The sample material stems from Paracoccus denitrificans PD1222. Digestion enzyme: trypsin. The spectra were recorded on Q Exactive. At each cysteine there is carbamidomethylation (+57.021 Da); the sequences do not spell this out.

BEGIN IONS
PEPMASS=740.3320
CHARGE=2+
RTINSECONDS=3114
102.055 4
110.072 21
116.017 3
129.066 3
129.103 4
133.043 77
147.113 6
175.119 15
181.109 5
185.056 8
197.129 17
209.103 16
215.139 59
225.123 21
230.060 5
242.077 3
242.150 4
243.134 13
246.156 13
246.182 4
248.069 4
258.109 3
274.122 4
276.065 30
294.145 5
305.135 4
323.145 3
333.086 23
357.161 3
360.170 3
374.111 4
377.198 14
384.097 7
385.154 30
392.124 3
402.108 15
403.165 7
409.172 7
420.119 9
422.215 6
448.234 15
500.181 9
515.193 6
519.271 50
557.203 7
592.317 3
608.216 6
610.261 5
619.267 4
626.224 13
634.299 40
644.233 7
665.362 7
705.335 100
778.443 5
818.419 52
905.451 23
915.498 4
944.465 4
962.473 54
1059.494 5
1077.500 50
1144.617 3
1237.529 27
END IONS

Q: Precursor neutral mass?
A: Mass (neutral) 1478.649 Da, computed as (m/z − 1.00728) × 2.

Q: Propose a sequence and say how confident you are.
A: ELCDGSIADAAMAR
Probability: 0.99

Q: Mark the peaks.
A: 175.119 [y_1]; 246.156 [y_2]; 377.198 [y_3]; 448.234 [y_4]; 519.271 [y_5]; 634.299 [y_6]; 705.335 [y_7]; 818.419 [y_8]; 905.451 [y_9]; 962.473 [y_10]; 1077.500 [y_11]; 1237.529 [y_12]; 619.267 [y_12^2]; 243.134 [b_2]; 403.165 [b_3]; 360.170 [y_3-NH3]; 944.465 [y_10-H2O]; 1059.494 [y_11-H2O]; 610.261 [y_12-H2O^2]; 225.123 [b_2-H2O]; 385.154 [b_3-H2O]; 500.181 [b_4-H2O]; 557.203 [b_5-H2O]; 644.233 [b_6-H2O]; 102.055 [a_1]; 215.139 [a_2]; 248.069 [CD-CO internal]; 258.109 [ADA internal]; 274.122 [LC internal]; 276.065 [CD internal]; 333.086 [CDG internal]; 420.119 [CDGS internal]; 133.043 [imm. C(cam)]
Likely also present: HANVVAGEAGGITQHIGAYQVK/3 at m/z 740.72, with 147.113 [y_1]; 209.103 [b_2]; 246.182 [y_2]; 323.145 [b_3]; 422.215 [b_4]; 592.317 [b_6]; 665.362 [y_6]; 778.443 [y_7]; 1144.617 [y_10]